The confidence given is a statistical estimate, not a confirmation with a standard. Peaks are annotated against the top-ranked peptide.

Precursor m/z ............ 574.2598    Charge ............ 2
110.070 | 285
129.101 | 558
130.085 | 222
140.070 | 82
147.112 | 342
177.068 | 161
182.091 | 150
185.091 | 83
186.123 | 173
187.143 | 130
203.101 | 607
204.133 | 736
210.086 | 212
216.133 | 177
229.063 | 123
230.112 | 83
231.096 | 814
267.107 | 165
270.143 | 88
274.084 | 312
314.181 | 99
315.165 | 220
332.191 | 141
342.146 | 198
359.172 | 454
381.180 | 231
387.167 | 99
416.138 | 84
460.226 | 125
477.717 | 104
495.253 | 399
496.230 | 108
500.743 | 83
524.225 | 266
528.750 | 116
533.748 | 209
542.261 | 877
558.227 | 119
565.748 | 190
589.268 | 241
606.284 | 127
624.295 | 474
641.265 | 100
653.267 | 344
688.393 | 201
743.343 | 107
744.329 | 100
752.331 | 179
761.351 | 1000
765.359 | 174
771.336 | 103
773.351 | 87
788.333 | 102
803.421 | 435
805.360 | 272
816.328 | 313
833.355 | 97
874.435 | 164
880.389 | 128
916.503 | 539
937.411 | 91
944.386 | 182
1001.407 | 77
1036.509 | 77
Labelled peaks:
147.112: y1
204.133: y2
332.191: y3
495.253: y4
624.295: y5
761.351: y6
381.180: y6++
874.435: y7
274.084: b2
387.167: b3
524.225: b4
653.267: b5
816.328: b6
944.386: b7
1001.407: b8
129.101: y1-H2O
130.085: y1-NH3
186.123: y2-H2O
314.181: y3-H2O
315.165: y3-NH3
606.284: y5-H2O
743.343: y6-H2O
744.329: y6-NH3
359.172: a3
496.230: a4
788.333: a6
565.748: precursor-NH3++
267.107: HE internal
558.227: HEYQ internal
110.070: imm H
Interpretation: [Formyl]-MNIHEYQGK
How sure: probable
Protein: Succinate--CoA ligase [ADP-forming] subunit beta (sucC, A5FHX8)
Protein positions: 1-9

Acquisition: The material is from Flavobacterium johnsoniae UW101. Sample details: strain: UW101; material: soluble fraction; extract: SDS-PAGE gel bands, trypsin digest. Peptides were generated by digestion with trypsin. What were the spectra measured on? Orbitrap Fusion Lumos.